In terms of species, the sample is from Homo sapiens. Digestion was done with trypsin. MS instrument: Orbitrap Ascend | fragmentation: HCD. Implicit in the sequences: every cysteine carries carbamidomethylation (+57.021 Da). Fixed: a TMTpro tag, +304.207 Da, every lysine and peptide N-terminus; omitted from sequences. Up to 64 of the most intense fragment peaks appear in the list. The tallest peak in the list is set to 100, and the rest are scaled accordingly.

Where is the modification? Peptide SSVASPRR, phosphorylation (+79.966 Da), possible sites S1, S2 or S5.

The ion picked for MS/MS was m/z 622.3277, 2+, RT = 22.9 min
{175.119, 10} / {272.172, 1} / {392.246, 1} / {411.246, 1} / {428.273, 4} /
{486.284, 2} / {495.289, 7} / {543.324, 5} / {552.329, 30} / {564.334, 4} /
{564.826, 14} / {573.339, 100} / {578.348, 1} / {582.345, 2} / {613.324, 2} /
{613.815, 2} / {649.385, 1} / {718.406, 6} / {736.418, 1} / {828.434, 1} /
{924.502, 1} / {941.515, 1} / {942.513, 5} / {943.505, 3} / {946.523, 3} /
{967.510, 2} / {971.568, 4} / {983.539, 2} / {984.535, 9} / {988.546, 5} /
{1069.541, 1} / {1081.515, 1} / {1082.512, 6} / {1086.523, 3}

Result: site S5, SSVAS(ph)PRR. b3 at 578.348 and b4 at 649.385 can be matched with the modification on S5, but not with it on S2. Checked against b1 at 392.246, b3 at 578.348 and b4 at 649.385: S5 fits, no fit for S1.

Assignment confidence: 0.99
Fragment assignments: 175.119 = y1; 392.246 = b1; 411.246 = y3-17; 428.273 = y3; 486.284 = b7-98^2; 573.339 = parent-98^2; 578.348 = b3; 613.324 = parent-18^2; 613.815 = parent-17^2; 649.385 = b4; 718.406 = b5-98; 971.568 = b7-98; 1069.541 = b7